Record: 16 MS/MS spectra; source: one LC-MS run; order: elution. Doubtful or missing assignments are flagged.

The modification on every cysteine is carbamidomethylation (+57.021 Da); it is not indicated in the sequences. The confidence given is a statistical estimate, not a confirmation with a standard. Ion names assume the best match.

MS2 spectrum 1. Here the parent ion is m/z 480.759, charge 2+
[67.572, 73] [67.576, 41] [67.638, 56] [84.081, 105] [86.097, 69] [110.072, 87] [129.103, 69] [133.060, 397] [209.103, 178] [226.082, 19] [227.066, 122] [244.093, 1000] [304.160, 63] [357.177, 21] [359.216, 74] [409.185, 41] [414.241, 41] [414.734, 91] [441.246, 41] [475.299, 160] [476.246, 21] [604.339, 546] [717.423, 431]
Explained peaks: 475.30 is y4, 604.34 is y5 +E, 717.42 is y6 +I, 359.22 is y6(2+), 244.09 is b2 +DQ, 357.18 is b3 +I, 129.10 is y1-18, 414.24 is y7-18(2+), 414.73 is y7-17(2+), 226.08 is b2-18, 227.07 is b2-17, 84.08 is immonium K-17, 86.10 is immonium L/I
Possible sequences: {"DQIEATRK": 0.70}

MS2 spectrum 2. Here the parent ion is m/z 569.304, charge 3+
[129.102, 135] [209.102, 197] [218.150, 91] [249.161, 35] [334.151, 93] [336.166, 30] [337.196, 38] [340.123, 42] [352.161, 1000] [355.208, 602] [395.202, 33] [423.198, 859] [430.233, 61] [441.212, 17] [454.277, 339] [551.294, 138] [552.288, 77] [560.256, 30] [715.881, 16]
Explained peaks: no assignments
Possible sequences: no peptide assigned

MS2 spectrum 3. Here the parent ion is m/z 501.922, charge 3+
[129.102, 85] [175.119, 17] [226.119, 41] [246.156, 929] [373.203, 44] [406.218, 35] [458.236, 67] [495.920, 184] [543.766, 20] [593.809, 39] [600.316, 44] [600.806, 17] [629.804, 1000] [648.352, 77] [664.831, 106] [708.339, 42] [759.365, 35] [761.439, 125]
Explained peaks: 175.12 is y1 +R, 246.16 is y2 +A, 373.20 is y6(2+), 406.22 is y10(3+), 759.37 is b7, 458.24 is b8(2+) +R, 629.80 is b11(2+) +VED, 543.77 is y9-17(2+), 600.32 is y10-17(2+), 664.83 is y11-17(2+), 495.92 is precursor-18(3+)
Possible sequences: {"ASEISRDRVEDAR": 0.80}

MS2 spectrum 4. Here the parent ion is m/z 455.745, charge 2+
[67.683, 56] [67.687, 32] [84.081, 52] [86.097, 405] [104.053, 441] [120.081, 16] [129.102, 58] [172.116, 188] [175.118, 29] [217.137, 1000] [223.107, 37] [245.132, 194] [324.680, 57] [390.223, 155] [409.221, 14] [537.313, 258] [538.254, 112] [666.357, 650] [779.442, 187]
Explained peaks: no assignments
Possible sequences: unassigned

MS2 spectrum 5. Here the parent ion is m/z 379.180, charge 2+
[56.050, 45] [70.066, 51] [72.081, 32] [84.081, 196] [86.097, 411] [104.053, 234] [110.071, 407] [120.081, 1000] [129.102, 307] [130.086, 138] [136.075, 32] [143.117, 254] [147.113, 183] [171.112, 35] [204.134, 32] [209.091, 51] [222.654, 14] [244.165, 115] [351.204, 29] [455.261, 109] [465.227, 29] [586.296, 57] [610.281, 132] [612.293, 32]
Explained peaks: 147.11 is y1 +K, 204.13 is y2 +G, 351.20 is y3 +F, 610.28 is y6 +GSD, 129.10 is y1-18, 130.09 is y1-17, 84.08 is immonium K-17, 120.08 is immonium F
Possible sequences: {"FGSDFGK": 0.85}
Formula: C35H48N8O11
Matched intensity: 51%
Cleavages seen: 4 of 6
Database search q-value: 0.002
Species: Pseudomonas putida

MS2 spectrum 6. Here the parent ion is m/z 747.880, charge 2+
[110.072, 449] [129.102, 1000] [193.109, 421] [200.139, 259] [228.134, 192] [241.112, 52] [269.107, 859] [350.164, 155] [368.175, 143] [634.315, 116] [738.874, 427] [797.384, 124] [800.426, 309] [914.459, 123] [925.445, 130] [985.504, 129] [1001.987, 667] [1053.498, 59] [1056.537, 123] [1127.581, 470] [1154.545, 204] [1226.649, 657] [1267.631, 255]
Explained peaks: 800.43 is y8, 985.50 is y10 +AN, 1056.54 is y11 +A, 1127.58 is y12 +A, 1226.65 is y13 +V, 269.11 is b2 +HM, 368.18 is b3 +V, 350.16 is b3-18, 241.11 is a2, 738.87 is precursor-18(2+), 110.07 is immonium H
Possible sequences: {"HMVAAANPLASEAGR": 0.90}
Formula: C62H103N21O20S
Matched intensity: 52%
Cleavages seen: 5 of 14
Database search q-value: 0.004
Species: Pseudomonas putida

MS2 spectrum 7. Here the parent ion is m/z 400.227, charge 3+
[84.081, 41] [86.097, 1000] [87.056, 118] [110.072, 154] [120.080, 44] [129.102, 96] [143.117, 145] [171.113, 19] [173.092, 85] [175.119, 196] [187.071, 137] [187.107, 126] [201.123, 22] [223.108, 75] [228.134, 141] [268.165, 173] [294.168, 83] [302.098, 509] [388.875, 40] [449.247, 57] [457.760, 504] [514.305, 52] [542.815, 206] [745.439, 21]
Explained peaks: no assignments
Possible sequences: no peptide assigned

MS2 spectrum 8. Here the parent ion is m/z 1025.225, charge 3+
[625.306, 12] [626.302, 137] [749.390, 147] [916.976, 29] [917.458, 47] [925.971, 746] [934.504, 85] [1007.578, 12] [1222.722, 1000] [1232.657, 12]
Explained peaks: no assignments
Possible sequences: no reliable match

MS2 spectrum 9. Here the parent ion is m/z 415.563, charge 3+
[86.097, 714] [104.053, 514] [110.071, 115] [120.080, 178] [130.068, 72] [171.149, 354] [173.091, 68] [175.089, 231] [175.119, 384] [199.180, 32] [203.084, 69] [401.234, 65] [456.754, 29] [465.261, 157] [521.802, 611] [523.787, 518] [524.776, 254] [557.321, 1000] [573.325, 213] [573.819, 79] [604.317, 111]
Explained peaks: 175.12 is y1 +R, 401.23 is y6(2+), 465.26 is y7(2+) +Q, 521.80 is y8(2+) +L, 203.08 is b2 +MA, 557.32 is b5 +LQL, 456.75 is y7-17(2+), 175.09 is a2, 86.10 is immonium L/I, 104.05 is immonium M
Possible sequences: {"MALQLLERDR": 0.85}
Formula: C52H93N17O16S
Matched intensity: 65%
Cleavages seen: 5 of 9
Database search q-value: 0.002
Species: Pseudomonas putida

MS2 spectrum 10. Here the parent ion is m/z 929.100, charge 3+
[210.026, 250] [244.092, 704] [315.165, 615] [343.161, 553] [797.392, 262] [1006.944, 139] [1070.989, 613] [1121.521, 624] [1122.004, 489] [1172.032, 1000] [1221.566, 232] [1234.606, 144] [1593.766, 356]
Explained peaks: no assignments
Possible sequences: no peptide assigned

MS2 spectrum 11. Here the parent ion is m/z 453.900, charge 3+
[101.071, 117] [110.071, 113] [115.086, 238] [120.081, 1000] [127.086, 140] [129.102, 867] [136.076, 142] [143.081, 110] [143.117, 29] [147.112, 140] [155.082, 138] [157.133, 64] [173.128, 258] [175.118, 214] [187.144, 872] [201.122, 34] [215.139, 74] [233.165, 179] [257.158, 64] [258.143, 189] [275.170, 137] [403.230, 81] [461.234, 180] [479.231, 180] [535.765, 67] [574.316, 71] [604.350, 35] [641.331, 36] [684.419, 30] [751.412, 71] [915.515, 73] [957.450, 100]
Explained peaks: 175.12 is y1 +R, 641.33 is y5, 957.45 is y8 +ANM, 479.23 is y8(2+), 535.77 is y9(2+) +L, 143.08 is b2 +AA, 403.23 is b4 +FL, 115.09 is a2, 110.07 is immonium H, 120.08 is immonium F
Possible sequences: {"AAFLANMSHEIR": 0.70}

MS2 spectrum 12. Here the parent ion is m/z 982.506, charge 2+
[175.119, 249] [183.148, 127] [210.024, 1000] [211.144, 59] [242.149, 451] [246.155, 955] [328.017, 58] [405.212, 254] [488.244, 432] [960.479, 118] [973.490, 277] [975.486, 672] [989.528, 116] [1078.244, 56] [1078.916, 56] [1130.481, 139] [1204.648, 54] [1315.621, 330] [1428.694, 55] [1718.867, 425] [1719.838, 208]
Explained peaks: 175.12 is y1 +R, 246.16 is y2 +A, 975.49 is y8, 242.15 is b3 +AIG, 989.53 is b10, 1718.87 is b16, 973.49 is precursor-18(2+)
Possible sequences: {"AIGVTYLVGDSEERVEAR": 0.60}

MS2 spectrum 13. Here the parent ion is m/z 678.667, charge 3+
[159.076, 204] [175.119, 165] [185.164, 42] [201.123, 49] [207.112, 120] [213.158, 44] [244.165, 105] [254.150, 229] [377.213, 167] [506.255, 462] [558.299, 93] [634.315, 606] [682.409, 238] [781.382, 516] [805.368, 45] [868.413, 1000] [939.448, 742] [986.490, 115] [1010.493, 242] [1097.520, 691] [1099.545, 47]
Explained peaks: no assignments
Possible sequences: unknown

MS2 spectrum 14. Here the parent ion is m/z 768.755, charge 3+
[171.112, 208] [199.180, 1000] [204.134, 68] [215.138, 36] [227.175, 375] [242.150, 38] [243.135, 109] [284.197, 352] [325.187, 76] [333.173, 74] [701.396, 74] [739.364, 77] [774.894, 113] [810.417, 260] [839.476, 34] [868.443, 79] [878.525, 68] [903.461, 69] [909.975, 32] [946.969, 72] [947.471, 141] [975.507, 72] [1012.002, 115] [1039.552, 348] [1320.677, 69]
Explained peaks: no assignments
Possible sequences: unidentified

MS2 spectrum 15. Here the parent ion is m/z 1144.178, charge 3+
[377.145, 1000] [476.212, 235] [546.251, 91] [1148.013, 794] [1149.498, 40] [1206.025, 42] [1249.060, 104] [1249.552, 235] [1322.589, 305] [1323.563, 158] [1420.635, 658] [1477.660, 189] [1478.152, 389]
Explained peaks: 1148.01 is y20(2+), 1249.06 is y22(2+) +SD, 1322.59 is y23(2+) +F, 1420.64 is y25(2+) +PV, 1478.15 is y26(2+) +D, 377.15 is b3 +NDF, 476.21 is b4 +V, 546.25 is internal-PVFSD, 1249.55 is y22(2+) iso1
Possible sequences: {"NDFVDPVFSDPTWGVSDQDMFDRGNEELAK": 0.60}

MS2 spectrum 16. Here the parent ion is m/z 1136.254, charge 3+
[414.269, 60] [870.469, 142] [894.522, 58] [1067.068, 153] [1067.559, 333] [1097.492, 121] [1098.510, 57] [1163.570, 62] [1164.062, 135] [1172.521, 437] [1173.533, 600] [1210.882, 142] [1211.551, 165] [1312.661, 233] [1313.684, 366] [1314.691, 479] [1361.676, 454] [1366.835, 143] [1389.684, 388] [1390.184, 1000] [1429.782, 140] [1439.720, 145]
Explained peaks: no assignments
Possible sequences: unassigned

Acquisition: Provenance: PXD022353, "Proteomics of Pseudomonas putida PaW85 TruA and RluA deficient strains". Sample source (organism): Pseudomonas putida KT2440. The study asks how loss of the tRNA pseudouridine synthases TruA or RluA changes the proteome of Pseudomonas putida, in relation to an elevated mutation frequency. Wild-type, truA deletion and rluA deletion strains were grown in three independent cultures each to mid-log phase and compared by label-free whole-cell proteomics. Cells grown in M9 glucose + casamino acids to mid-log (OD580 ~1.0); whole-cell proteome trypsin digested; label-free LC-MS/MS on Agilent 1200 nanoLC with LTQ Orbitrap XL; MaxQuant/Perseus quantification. Conditions of this sample: strain: PaW85 (KT2440 isogenic); material: whole cells; genotype: wild type; medium: M9 glucose + casamino acids; time: mid-log phase. The proteins underwent trypsin digestion. The mass spectrometer used for acquisition was LTQ Orbitrap XL.